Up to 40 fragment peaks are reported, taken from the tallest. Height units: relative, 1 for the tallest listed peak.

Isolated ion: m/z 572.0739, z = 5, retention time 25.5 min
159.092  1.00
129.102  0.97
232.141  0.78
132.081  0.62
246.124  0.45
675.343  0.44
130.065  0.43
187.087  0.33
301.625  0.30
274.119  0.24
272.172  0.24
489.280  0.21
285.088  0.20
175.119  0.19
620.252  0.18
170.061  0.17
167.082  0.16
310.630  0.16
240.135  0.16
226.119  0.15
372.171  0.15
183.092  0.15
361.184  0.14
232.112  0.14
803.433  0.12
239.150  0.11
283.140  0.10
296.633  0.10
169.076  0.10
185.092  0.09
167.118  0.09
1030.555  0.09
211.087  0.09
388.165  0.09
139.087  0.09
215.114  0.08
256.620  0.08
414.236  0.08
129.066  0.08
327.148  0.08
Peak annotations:
- 159.092: W immonium
- 175.119: y1
- 215.114: y2-NH3
- 232.141: y2
- 310.630: b5-H2O(2+)
- 361.184: y3
- 372.171: b3-CH4SO
- 388.165: int. QC(+57.02)V
- 414.236: int. GDKL
- 489.280: y4
- 620.252: b5-H2O
- 675.343: y6
- 803.433: y7
Likeliest peptide: KC(+57.02)M(+15.99)TTVSWDGDKLQC(+57.02)VQKGEKEGR
P(correct): 90%
Elemental formula: C117H194N36O41S3 | Calculated mass: 2855.3364 Da | Mass error: -1.2 ppm | Backbone bonds with an ion: 6 of 23 | Source protein: Retinol-binding protein 1 (RBP1, P09455)

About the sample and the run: The sample under study is from Homo sapiens. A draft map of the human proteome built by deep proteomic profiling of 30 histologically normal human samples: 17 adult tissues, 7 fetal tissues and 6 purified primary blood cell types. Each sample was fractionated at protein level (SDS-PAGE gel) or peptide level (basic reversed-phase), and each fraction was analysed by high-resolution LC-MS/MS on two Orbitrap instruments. Proteins were cut into peptides with trypsin. The data were collected using HCD fragmentation.